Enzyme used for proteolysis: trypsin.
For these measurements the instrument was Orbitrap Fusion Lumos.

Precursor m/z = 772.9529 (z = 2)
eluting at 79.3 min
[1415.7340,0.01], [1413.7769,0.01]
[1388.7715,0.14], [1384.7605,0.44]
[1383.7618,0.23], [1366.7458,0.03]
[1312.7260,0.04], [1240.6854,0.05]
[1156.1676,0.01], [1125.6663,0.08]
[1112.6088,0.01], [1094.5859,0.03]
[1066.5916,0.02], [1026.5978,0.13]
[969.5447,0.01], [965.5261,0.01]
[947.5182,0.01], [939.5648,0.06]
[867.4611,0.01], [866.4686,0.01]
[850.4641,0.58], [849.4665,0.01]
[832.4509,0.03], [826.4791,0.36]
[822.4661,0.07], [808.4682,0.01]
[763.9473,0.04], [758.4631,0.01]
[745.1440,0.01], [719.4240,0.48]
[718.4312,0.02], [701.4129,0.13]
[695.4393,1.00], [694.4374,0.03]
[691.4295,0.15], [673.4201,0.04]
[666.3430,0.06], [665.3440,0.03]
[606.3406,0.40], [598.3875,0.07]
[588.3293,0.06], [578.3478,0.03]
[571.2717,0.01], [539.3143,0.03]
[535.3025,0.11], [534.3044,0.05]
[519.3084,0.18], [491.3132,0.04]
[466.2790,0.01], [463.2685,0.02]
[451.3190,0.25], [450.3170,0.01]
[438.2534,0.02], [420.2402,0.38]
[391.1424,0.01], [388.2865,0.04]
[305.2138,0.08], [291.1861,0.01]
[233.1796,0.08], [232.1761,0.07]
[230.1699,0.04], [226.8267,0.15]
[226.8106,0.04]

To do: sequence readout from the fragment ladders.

The neutral mass of the precursor (m/z 772.9529, 2+) is 1543.891 Da.

We read the y series from the C-terminus, starting from water plus a proton (19.018):
y1 451.3190: +432.3012 = K(+304.21)
y2 598.3875: +147.0685 = F
y3 695.4393: +97.0518 = P
y4 826.4791: +131.0398 = M
y5 939.5648: +113.0857 = L/I
y6 1026.5978: +87.0330 = S
y7 1125.6663: +99.0685 = V
Mass difference, last y ion to MH+: 419.23 = D with the terminal +304.21

b series from the N-terminal end, starting value H+ (1.007):
b1 420.2402: +419.2329 = D with the terminal +304.21
b2 519.3084: +99.0682 = V
b3 606.3406: +87.0322 = S
b4 719.4240: +113.0834 = L/I
b5 850.4641: +131.0401 = M
b6 947.5182: +97.0541 = P
b7 1094.5859: +147.0677 = F
Final b -> MH+ less water: 432.30 = K(+304.21)

Matched peptide: (+304.21)-DVSIMPFK(+304.21). Calculated mass: 1543.893 Da. These steps cannot tell L from I.

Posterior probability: 99%
Annotated peaks:
y_1 +K(+304.21)	451.3190
y_2 +F	598.3875
y_3 +P	695.4393
y_4 +M	826.4791
y_5 +I	939.5648
y_6 +S	1026.5978
y_7 +V	1125.6663
b_1 +(+304.21)-D	420.2402
b_2 +V	519.3084
b_3 +S	606.3406
b_4 +I	719.4240
b_5 +M	850.4641
b_6 +P	947.5182
b_7 +F	1094.5859
y_4-H2O	808.4682
b_3-H2O	588.3293
b_4-H2O	701.4129
b_5-H2O	832.4509
a_2	491.3132
a_3	578.3478
a_4	691.4295
a_5	822.4661
a_7	1066.5916
p-H2O²⁺	763.9473
intact tag	305.2138